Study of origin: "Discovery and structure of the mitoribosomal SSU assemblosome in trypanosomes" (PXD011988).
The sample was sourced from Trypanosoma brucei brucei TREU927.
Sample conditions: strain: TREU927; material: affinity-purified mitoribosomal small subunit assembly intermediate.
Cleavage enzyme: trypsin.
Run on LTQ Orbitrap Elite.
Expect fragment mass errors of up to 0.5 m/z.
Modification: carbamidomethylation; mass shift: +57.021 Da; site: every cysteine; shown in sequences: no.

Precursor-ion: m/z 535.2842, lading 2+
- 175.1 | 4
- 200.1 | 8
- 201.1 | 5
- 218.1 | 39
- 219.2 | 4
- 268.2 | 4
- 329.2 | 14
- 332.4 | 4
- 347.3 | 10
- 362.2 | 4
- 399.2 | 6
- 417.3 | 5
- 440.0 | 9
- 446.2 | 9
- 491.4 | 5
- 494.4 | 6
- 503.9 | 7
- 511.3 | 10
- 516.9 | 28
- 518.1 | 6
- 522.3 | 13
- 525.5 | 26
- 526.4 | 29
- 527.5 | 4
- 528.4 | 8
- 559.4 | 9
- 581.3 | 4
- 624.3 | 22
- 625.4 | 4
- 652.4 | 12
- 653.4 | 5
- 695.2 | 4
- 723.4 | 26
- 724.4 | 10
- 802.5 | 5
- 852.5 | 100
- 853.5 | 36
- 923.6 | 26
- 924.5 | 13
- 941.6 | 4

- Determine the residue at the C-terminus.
  K, lysine.

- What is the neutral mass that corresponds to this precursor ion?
  1068.554 Da, which is the difference m/z − 1.00728 multiplied by 2.

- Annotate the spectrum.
  218.1 is y2 +AK, 347.3 is y3 +E, 446.2 is y4 +V, 559.4 is y5 +I, 802.5 is y7 +NE, 268.2 is b2 +(pyro)-QR, 511.3 is b4 +NE, 624.3 is b5 +I, 723.4 is b6 +V, 362.2 is b6++, 852.5 is b7 +E, 923.6 is b8 +A, 200.1 is y2-H2O, 329.2 is y3-H2O, 941.6 is y8-NH3, 494.4 is b4-NH3, 526.4 is prec-H2O++, 625.4 is b5 iso1, 724.4 is b6 iso1, 853.5 is b7 iso1, 924.5 is b8 iso1

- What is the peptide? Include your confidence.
  (pyro)-QRNEIVEAK
Conf.: 0.99

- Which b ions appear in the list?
  b2, b4, b5, b6, b7 and b8.